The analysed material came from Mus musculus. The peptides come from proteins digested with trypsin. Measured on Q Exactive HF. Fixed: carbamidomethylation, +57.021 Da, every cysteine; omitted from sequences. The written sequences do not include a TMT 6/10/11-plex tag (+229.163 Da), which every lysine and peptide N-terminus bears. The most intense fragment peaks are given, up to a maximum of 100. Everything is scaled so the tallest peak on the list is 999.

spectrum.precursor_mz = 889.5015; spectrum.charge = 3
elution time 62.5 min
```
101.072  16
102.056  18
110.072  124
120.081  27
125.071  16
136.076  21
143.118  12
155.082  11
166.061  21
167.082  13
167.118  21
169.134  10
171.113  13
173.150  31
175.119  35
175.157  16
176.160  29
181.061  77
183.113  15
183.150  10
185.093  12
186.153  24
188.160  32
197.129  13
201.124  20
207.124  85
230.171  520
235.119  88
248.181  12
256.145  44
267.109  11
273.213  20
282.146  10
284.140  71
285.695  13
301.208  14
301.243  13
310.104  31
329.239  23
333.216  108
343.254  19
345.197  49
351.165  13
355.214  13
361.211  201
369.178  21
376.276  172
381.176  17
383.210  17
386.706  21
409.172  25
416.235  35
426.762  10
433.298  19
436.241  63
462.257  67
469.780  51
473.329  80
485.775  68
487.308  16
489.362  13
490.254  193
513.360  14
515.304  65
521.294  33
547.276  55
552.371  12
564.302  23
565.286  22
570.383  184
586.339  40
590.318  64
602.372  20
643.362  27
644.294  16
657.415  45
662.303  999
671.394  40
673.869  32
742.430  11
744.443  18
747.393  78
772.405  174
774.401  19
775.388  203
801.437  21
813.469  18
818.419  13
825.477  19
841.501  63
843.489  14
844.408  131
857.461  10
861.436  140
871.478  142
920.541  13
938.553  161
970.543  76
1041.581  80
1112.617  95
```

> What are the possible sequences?
  DAVAGEVVAAPHPWVPPSSPPK: almost certain, 99%

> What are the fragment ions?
{"imm E": 102.056, "imm H": 110.072, "intact tag": 230.171, "int(PPS)": 282.146, "y3++": 285.695, "b1+": 345.197, "int(PPSS)": 369.178, "y1+": 376.276, "int(PWV)": 383.210, "b2+": 416.235, "y7++": 469.780, "y2+": 473.329, "a3+": 487.308, "b3+": 515.304, "y3-H2O+": 552.371, "y3+": 570.383, "b4+": 586.339, "b5+": 643.362, "y4+": 657.415, "b12++": 673.869, "y5+": 744.443, "b6+": 772.405, "y6+": 841.501, "b7+": 871.478, "y7-H2O+": 920.541, "y7+": 938.553, "b8+": 970.543, "b9+": 1041.581, "b10+": 1112.617}

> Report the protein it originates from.
Junctional sarcoplasmic reticulum protein 1 (Jsrp1, Q3MI48), residues 150 to 171.

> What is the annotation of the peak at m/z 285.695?
m/z: 285.695 | Ion: y3++ | Description: the last 3 residues (PPK), charge 2+

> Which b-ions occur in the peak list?
b1, b2, b3, b4, b5, b6, b7, b8, b9, b10 and b12.